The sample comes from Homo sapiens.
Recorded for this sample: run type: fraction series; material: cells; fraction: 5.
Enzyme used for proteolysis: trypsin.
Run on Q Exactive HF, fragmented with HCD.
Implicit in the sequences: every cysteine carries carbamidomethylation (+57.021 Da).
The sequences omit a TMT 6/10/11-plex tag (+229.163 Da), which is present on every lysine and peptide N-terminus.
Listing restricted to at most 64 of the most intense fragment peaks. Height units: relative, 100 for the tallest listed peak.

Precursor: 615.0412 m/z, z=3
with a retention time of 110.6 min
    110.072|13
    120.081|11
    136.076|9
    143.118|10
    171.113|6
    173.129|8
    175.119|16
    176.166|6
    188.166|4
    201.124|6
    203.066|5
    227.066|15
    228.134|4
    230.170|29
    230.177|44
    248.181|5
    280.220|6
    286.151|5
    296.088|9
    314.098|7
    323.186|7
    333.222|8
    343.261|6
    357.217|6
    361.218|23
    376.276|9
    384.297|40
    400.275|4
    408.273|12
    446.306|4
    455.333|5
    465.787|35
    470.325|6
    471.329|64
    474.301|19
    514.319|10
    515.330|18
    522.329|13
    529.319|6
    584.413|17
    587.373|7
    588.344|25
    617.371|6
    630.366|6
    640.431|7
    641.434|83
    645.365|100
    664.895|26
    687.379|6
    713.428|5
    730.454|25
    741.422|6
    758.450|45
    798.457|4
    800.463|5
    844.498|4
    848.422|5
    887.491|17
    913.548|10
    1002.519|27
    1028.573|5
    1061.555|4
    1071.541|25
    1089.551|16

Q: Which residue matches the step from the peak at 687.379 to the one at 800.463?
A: Observed 113.084, residue mass 113.084, matched to leucine or isoleucine (L/I).

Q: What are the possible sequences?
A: KIDDLIGDLVQR
Conf.: confident, 99%

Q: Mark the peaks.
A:
175.119	y1
515.330	y4
687.379	y6
800.463	y7
913.548	y8
1028.573	y9
408.273	b3^2
465.787	b4^2
522.329	b5^2
664.895	b8^2
286.151	y2-17
230.170	intact tag

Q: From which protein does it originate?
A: Bis(5'-adenosyl)-triphosphatase ENPP4 (ENPP4, Q9Y6X5), residues 209 to 220.